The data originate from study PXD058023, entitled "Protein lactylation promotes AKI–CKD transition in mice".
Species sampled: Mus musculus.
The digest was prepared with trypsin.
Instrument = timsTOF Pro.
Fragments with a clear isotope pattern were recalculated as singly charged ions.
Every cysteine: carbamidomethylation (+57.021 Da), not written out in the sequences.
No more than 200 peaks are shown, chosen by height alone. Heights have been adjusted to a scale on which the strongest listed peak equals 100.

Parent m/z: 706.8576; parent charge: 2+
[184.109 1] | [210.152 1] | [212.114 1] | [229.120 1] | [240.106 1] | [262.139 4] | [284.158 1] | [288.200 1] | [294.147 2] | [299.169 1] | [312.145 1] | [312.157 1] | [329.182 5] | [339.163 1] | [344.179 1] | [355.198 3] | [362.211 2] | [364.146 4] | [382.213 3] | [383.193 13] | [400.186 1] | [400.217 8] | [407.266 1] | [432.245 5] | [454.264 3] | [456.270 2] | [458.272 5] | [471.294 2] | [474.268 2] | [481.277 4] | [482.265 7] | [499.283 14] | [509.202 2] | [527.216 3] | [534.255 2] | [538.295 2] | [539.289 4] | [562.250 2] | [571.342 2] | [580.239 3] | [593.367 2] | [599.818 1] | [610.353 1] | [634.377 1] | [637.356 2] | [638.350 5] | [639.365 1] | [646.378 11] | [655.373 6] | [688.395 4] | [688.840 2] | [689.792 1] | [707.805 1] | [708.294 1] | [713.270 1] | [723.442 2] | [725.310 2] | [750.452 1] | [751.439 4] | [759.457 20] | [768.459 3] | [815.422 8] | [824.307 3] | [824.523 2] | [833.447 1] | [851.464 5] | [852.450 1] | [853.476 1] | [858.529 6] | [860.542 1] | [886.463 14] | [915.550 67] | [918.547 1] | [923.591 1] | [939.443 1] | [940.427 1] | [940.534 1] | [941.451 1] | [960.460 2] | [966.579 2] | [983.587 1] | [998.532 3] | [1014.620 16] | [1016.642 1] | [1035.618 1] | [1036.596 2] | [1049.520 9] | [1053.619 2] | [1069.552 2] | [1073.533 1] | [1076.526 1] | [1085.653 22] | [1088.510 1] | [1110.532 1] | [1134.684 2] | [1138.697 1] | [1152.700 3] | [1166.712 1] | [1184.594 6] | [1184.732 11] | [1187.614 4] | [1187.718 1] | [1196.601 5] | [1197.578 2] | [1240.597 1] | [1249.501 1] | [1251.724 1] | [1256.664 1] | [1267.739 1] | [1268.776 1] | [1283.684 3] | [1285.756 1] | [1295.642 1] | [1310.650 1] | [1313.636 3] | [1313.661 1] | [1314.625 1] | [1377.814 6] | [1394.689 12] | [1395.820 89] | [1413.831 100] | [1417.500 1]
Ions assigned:
  229.120 b2
  288.200 y2
  400.217 y3-NH3
  474.268 y4
  534.255 a5
  562.250 b5
  688.395 y5
  725.310 b6
  833.447 y6-H2O
  851.464 y6
  939.443 b7
  998.532 y7
  1184.594 y9
  1295.642 y10-H2O
  1313.636 y10
Sequences that fit:
1) VEDAFYK[hydroxyisobutyryl]GELR, probability 40%
2) other, probability 60%